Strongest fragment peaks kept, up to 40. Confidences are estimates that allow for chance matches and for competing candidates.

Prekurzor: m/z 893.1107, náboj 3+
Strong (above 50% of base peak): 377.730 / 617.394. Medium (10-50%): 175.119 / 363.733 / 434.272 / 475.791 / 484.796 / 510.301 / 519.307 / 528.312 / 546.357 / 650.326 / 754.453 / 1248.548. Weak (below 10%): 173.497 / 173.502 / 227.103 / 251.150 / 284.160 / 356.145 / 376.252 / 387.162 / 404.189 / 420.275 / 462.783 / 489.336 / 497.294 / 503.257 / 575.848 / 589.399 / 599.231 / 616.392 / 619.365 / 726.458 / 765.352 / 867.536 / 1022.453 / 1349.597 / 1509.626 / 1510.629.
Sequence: [TMTpro]-ALGAHLTSIC[Carbamidomethyl]TPEEQDFVNDR
Certainty: very strong, 99%
Modified residues: a TMTpro tag on the N-terminus and carbamidomethylation on C10
Elemental formula: C108[13C]7H182N30[15N]2O39S
Error: -1.3 ppm
Intensity explained: 84%
Bonds covered: 17 of 20
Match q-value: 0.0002
Organism: Rattus norvegicus
Ion assignments:
175.12	y1
404.19	y3
503.26	y4
650.33	y5
765.35	y6
1022.45	y8
1248.55	y10
1349.60	y11
1509.63	y12
376.25	b1
489.34	b2
546.36	b3
617.39	b4
754.45	b5
377.73	b5(2+)
867.54	b6
434.27	b6(2+)
484.80	b7(2+)
528.31	b8(2+)
387.16	y3-17
475.79	b7-18(2+)
519.31	b8-18(2+)
575.85	b9-18(2+)
589.40	a4
726.46	a5
227.10	int PE
251.15	int HL
356.15	int PEE
599.23	int PEEQD
1510.63	y12 M+1

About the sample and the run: Organism: Rattus norvegicus. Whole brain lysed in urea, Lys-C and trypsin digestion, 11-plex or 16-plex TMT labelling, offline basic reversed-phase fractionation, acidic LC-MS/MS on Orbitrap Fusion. Recorded for this sample: material: whole brain. The digest was prepared with trypsin. Fragmentation: HCD; instrument: Orbitrap Fusion.